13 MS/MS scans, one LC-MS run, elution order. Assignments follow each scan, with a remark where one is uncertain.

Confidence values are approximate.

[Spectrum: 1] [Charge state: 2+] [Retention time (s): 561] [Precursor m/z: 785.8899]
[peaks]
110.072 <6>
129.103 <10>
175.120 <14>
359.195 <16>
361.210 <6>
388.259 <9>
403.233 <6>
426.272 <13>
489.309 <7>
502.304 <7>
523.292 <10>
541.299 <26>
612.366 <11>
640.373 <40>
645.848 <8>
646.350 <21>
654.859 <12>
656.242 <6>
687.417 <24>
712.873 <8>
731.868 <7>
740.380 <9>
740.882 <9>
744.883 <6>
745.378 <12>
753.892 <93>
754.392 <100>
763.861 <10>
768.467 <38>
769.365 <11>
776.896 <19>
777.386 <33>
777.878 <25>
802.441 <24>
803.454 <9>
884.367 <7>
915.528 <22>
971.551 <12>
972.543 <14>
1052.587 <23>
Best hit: M[Oxidation]DQQHLDGKVVER (confidence 99%)
Modifications: oxidation on M1
Calculated mass: 1569.7569 Da
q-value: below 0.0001
Taxon: Nitratidesulfovibrio vulgaris
Residues whose order the peaks leave open: M1-D2, G8-K9, V11-E12
Peaks accounted for: 175.120 [y1] | 403.233 [y3] | 502.304 [y4] | 687.417 [y6] | 802.441 [y7] | 915.528 [y8] | 1052.587 [y9] | 654.859 [y11++] | 656.242 [b5] | 884.367 [b7] | 645.848 [y11-H2O++] | 646.350 [y11-NH3++] | 753.892 [p-CH4SO++] | 776.896 [p-H2O++] | 777.386 [p-NH3++] | 110.072 [imm H] | 754.392 [p-CH4SO++ iso1]

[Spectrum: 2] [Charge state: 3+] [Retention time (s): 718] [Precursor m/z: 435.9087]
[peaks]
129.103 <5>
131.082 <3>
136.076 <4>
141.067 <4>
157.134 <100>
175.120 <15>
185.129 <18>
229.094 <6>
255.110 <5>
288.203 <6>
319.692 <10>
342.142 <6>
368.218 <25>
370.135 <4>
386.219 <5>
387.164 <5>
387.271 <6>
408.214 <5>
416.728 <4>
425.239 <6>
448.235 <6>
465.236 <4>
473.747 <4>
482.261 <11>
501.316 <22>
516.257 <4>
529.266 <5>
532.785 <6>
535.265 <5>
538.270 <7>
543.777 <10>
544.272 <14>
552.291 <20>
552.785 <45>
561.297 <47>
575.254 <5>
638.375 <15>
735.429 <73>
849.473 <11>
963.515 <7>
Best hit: AIGTNNPHNVLR (confidence 99%)
Modifications: none
Calculated mass: 1304.6949 Da
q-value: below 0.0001
Taxon: Nitratidesulfovibrio vulgaris
Residues whose order the peaks leave open: A1-I2
Peaks accounted for: 175.120 [y1] | 288.203 [y2] | 387.271 [y3] | 501.316 [y4] | 638.375 [y5] | 319.692 [y5++] | 735.429 [y6] | 368.218 [y6++] | 849.473 [y7] | 425.239 [y7++] | 963.515 [y8] | 482.261 [y8++] | 532.785 [y9++] | 561.297 [y10++] | 185.129 [b2] | 416.728 [y7-NH3++] | 473.747 [y8-NH3++] | 552.291 [y10-H2O++] | 552.785 [y10-NH3++] | 157.134 [a2] | 229.094 [internal-NN] | 387.164 [internal-GTNN] | 448.235 [internal-PHNV]

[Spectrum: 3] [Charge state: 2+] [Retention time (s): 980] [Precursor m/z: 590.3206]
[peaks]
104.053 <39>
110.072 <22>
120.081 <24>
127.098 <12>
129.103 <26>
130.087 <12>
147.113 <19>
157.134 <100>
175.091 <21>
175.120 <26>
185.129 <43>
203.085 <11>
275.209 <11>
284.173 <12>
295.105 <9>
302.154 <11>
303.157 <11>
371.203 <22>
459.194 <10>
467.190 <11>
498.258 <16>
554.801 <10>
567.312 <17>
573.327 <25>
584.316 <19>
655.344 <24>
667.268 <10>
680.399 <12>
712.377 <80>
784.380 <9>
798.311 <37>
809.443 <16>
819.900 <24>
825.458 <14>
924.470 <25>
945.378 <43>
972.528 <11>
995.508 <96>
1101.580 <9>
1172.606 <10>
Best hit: AIADEIYEKK (confidence 99%)
Modifications: none
Calculated mass: 1178.6183 Da
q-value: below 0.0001
Taxon: Methanococcus maripaludis
Residues whose order the peaks leave open: Y7-E8
Peaks accounted for: 147.113 [y1] | 275.209 [y2] | 567.312 [y4] | 680.399 [y5] | 809.443 [y6] | 924.470 [y7] | 995.508 [y8] | 498.258 [y8++] | 554.801 [y9++] | 185.129 [b2] | 129.103 [y1-H2O] | 130.087 [y1-NH3] | 157.134 [a2]
Probable second peptide in the scan: MAEEHAEFLGANVSHK (3+, m/z 590.62): 203.085 [b2] | 284.173 [y2] | 371.203 [y3] | 584.316 [y5] | 712.377 [y7] | 798.311 [b7] | 825.458 [y8] | 945.378 [b8] | 972.528 [y9] | 1172.606 [y11]

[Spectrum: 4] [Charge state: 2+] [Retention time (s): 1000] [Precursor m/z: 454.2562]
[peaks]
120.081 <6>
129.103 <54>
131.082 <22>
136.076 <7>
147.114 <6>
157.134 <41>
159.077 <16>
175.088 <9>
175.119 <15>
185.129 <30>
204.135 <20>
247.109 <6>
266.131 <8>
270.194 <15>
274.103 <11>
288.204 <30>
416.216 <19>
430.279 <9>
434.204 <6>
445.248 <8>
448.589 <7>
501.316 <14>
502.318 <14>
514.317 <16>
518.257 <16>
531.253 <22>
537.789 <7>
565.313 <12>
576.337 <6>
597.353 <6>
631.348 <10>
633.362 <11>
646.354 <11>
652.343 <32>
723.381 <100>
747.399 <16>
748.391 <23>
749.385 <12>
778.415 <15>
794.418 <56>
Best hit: LAASNLYR (confidence 99%)
Modifications: none
Calculated mass: 906.4923 Da
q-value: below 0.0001
Taxon: Nitratidesulfovibrio vulgaris
Residues whose order the peaks leave open: N5-Y7
Peaks accounted for: 175.119 [y1] | 565.313 [y4] | 652.343 [y5] | 723.381 [y6] | 794.418 [y7] | 185.129 [b2] | 157.134 [a2] | 445.248 [p-H2O++] | 131.082 [internal-AS-CO] | 159.077 [internal-AS] | 136.076 [imm Y]

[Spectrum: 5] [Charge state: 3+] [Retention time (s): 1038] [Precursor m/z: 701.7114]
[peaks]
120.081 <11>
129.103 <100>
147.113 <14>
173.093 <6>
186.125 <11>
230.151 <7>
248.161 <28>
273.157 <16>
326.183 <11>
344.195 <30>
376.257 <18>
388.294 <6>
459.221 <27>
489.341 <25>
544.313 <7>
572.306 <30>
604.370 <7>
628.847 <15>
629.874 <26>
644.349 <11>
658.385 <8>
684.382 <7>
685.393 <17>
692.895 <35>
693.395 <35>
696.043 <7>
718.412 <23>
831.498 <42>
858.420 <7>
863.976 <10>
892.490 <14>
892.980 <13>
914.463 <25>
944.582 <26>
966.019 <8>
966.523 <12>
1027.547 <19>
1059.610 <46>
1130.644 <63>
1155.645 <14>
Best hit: ATFGPEKDQLDKQAADLKK (confidence 90%)
Modifications: none
Calculated mass: 2102.1008 Da
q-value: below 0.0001
Taxon: Nitratidesulfovibrio vulgaris
Residues whose order the peaks leave open: A1-T2, P5-D16, L17-K18
Peaks accounted for: 147.113 [y1] | 388.294 [y3] | 863.976 [y15++] | 892.490 [y16++] | 966.019 [y17++] | 644.349 [y17+++] | 173.093 [b2] | 858.420 [b16++] | 129.103 [y1-H2O] | 120.081 [imm F] | 966.523 [y17++ iso1]
Probable second peptide in the scan: SGKADILNDIKTK (2+, m/z 701.90): 248.161 [y2] | 273.157 [b3] | 344.195 [b4] | 376.257 [y3] | 459.221 [b5] | 489.341 [y4] | 572.306 [b6] | 604.370 [y5] | 685.393 [b7] | 718.412 [y6] | 831.498 [y7] | 914.463 [b9] | 944.582 [y8] | 1027.547 [b10] | 1059.610 [y9] | 1130.644 [y10] | 1155.645 [b11]

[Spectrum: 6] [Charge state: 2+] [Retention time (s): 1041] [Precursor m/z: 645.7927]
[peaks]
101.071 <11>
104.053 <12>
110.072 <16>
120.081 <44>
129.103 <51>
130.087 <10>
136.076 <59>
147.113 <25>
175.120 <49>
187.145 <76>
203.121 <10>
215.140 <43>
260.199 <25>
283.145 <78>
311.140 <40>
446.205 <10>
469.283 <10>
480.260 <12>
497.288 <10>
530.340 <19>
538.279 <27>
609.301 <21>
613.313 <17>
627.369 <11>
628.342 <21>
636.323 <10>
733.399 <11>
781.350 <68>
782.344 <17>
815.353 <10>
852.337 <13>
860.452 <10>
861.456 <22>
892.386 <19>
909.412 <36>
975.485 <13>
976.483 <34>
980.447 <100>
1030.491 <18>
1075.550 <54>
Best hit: FYAQGDEAYAR (confidence 99%)
Modifications: none
Calculated mass: 1289.5677 Da
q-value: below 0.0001
Taxon: Nitratidesulfovibrio vulgaris
Residues whose order the peaks leave open: F1-Y2, G5-D6, A8-A10
Peaks accounted for: 175.120 [y1] | 480.260 [y4] | 609.301 [y5] | 781.350 [y7] | 909.412 [y8] | 980.447 [y9] | 311.140 [b2] | 892.386 [y8-NH3] | 446.205 [y8-H2O++] | 283.145 [a2] | 101.071 [imm Q] | 120.081 [imm F] | 136.076 [imm Y]

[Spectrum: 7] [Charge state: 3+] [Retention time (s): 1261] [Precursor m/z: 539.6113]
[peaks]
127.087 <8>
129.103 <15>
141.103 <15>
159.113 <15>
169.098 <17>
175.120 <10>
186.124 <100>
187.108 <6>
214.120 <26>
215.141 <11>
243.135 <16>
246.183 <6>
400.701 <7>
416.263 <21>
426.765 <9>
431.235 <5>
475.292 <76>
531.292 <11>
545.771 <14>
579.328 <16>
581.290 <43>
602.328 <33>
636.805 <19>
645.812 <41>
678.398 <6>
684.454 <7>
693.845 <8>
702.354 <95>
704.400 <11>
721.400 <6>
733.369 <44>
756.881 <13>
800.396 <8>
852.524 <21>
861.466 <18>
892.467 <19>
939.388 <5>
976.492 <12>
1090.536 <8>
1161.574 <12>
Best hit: NVLEANDKMADQLR (confidence 99%)
Modifications: none
Calculated mass: 1615.7988 Da
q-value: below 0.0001
Taxon: Nitratidesulfovibrio vulgaris
Residues whose order the peaks leave open: N1-V2, Q12-L13
Peaks accounted for: 175.120 [y1] | 416.263 [y3] | 531.292 [y4] | 602.328 [y5] | 733.369 [y6] | 861.466 [y7] | 431.235 [y7++] | 976.492 [y8] | 1090.536 [y9] | 545.771 [y9++] | 1161.574 [y10] | 581.290 [y10++] | 645.812 [y11++] | 702.354 [y12++] | 214.120 [b2] | 636.805 [y11-H2O++] | 693.845 [y12-NH3++] | 186.124 [a2] | 215.141 [internal-LE-CO] | 243.135 [internal-LE]

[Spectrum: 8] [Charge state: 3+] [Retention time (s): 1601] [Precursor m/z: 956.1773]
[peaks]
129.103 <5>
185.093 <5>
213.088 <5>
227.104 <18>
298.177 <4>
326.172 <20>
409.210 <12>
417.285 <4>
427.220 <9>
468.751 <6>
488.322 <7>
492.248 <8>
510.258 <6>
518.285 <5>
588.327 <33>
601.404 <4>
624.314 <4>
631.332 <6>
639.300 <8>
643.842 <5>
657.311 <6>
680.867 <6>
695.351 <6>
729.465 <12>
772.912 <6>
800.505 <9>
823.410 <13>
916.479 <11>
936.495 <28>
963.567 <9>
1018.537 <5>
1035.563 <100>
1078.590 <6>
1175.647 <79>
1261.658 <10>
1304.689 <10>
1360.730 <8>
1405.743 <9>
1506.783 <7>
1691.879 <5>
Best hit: NGTITHAQIVPEVTTEPDYAGAIAAAKK (confidence 99%)
Modifications: none
Calculated mass: 2865.4872 Da
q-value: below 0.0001
Taxon: Nitratidesulfovibrio vulgaris
Residues whose order the peaks leave open: N1-H6, P11-E12, G21-A22, A25-K28
Peaks accounted for: 417.285 [y4] | 488.322 [y5] | 601.404 [y6] | 729.465 [y8] | 800.505 [y9] | 963.567 [y10] | 1078.590 [y11] | 1175.647 [y12] | 588.327 [y12++] | 1304.689 [y13] | 1405.743 [y14] | 1506.783 [y15] | 916.479 [y18++] | 624.314 [b6] | 695.351 [b7] | 823.410 [b8] | 936.495 [b9] | 468.751 [b9++] | 1035.563 [b10] | 518.285 [b10++] | 1261.658 [b12] | 631.332 [b12++] | 1360.730 [b13] | 680.867 [b13++] | 1691.879 [b16] | 129.103 [y1-H2O] | 643.842 [y13-H2O++] | 1018.537 [b10-NH3] | 772.912 [b15-H2O++] | 185.093 [internal-PD-CO] | 213.088 [internal-PD] | 227.104 [internal-PE] | 326.172 [internal-VPE] | 427.220 [internal-PEVT] | 657.311 [internal-PEVTTE]

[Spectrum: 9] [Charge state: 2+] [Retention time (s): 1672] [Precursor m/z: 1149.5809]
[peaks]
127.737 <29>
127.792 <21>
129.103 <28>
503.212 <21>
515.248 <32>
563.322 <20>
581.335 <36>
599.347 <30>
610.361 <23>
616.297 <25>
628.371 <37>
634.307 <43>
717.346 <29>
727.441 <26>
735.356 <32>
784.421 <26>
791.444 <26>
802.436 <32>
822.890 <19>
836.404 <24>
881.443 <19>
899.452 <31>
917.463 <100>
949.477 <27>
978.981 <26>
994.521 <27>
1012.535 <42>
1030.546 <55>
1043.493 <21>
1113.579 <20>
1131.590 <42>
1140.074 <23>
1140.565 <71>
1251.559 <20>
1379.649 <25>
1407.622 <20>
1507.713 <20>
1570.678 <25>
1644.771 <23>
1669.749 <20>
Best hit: VLEAQLHQKEQEIEEMTSR (confidence 90%)
Modifications: none
Calculated mass: 2297.1322 Da
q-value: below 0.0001
Taxon: Nitratidesulfovibrio vulgaris
Residues whose order the peaks leave open: V1-L2, A4-L6, E10-R19
Peaks accounted for: 1251.559 [y10] | 1379.649 [y11] | 1507.713 [y12] | 1644.771 [y13] | 822.890 [y13++] | 978.981 [y16++] | 1043.493 [y17++] | 791.444 [b7] | 1140.565 [p-H2O++] | 515.248 [internal-KEQE]

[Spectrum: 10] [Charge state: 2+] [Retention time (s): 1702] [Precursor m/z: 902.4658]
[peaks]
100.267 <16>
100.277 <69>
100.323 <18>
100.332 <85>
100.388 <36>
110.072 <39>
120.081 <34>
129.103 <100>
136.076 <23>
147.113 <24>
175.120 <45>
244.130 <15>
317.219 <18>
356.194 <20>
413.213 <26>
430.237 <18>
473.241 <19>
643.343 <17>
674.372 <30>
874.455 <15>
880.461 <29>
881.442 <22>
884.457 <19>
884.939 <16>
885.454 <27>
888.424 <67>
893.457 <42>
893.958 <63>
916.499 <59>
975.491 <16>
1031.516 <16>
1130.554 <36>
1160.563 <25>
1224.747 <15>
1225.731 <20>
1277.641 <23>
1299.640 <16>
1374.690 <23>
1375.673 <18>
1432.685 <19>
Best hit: AATMIREDLEIMGPTR (confidence 90%)
Modifications: none
Calculated mass: 1802.9019 Da
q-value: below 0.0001
Taxon: Nitratidesulfovibrio vulgaris
Residues whose order the peaks leave open: A1-T3, M4-R6, L9-E10, I11-M12, G13-T15
Peaks accounted for: 175.120 [y1] | 430.237 [y4] | 674.372 [y6] | 916.499 [y8] | 1031.516 [y9] | 1160.563 [y10] | 244.130 [b3] | 888.424 [b8] | 1130.554 [b10] | 1374.690 [b12] | 356.194 [y3-NH3] | 413.213 [y4-NH3] | 1299.640 [y11-NH3] | 893.457 [p-H2O++] | 893.958 [p-NH3++]

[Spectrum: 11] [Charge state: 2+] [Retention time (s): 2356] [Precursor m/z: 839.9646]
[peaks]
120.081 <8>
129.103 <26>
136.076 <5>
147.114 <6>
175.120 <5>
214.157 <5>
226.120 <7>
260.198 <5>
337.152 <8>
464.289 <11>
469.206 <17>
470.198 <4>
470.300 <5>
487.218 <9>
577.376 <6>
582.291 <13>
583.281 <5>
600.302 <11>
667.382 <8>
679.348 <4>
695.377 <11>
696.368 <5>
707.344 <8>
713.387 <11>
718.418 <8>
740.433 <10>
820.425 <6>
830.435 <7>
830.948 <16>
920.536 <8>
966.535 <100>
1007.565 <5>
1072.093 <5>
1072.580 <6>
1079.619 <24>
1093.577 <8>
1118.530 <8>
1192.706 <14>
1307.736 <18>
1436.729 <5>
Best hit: ENKDLLPEYLGFLK (confidence 99%)
Modifications: none
Calculated mass: 1677.8978 Da
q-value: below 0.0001
Taxon: Nitratidesulfovibrio vulgaris
Residues whose order the peaks leave open: E1-N2, P7-E8, G11-F12
Peaks accounted for: 147.114 [y1] | 260.198 [y2] | 464.289 [y4] | 577.376 [y5] | 740.433 [y6] | 966.535 [y8] | 1079.619 [y9] | 1192.706 [y10] | 1307.736 [y11] | 718.418 [y12++] | 487.218 [b4] | 600.302 [b5] | 713.387 [b6] | 129.103 [y1-H2O] | 469.206 [b4-H2O] | 582.291 [b5-H2O] | 583.281 [b5-NH3] | 695.377 [b6-H2O] | 830.948 [p-H2O++] | 470.300 [internal-KDLL] | 707.344 [internal-PEYLGF] | 120.081 [imm F] | 136.076 [imm Y]

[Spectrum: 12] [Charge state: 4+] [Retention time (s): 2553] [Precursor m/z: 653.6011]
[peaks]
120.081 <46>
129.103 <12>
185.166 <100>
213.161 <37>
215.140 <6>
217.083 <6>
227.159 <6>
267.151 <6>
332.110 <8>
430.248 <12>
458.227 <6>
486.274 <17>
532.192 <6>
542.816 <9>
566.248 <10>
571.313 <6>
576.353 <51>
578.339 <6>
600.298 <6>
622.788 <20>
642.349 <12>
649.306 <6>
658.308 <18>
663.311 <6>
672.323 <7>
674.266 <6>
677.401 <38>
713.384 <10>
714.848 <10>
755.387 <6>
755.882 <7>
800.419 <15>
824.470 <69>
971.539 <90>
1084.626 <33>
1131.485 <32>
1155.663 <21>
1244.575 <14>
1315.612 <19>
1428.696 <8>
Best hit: VLTDDAEAAKEAEIAIFFTPFGKK (confidence 45%); or VITDDAEAAKEAEIAIFFTPFGKK (confidence 45%)
Peaks accounted for (best match): 576.353 [y5] | 677.401 [y6] | 824.470 [y7] | 971.539 [y8] | 486.274 [y8++] | 1084.626 [y9] | 542.816 [y9++] | 1155.663 [y10] | 578.339 [y10++] | 800.419 [y22+++] | 213.161 [b2] | 672.323 [b13++] | 129.103 [y1-H2O] | 663.311 [b13-H2O++] | 185.166 [a2] | 215.140 [internal-LT] | 217.083 [internal-TD] | 332.110 [internal-TDD] | 430.248 [internal-PFGK] | 458.227 [internal-KEAE] | 120.081 [imm F]

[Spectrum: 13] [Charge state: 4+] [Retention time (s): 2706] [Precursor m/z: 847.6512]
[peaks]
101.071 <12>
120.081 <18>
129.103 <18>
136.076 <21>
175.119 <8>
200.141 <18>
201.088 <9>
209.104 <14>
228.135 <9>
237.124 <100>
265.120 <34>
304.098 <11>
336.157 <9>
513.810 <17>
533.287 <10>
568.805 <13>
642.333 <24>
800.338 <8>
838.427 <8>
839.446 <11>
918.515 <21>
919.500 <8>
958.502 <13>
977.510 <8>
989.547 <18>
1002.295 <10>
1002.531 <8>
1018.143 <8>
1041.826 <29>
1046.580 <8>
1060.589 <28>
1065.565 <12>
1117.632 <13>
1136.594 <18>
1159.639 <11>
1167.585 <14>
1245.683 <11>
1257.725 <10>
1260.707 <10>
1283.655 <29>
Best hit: TYAEYEDEFRDLMAEAGLPLDKKPDEAAAE (confidence 60%)
Peaks accounted for: 1283.655 [y12] | 642.333 [y12++] | 1018.143 [y27+++] | 1041.826 [y28+++] | 265.120 [b2] | 336.157 [b3] | 201.088 [y2-H2O] | 237.124 [a2] | 120.081 [imm F] | 136.076 [imm Y]

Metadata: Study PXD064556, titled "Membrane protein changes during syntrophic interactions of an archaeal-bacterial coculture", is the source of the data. The study covers Nitratidesulfovibrio vulgaris str. Hildenborough and Methanococcus maripaludis S2. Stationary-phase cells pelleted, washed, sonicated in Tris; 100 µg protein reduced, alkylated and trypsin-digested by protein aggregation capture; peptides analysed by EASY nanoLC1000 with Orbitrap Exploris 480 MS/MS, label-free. Sample details: material: whole cells; medium: CCMA medium, anaerobic, 37 °C; time: stationary phase. Proteolysis was carried out with trypsin. Spectra were recorded on Orbitrap Exploris 480 using HCD fragmentation.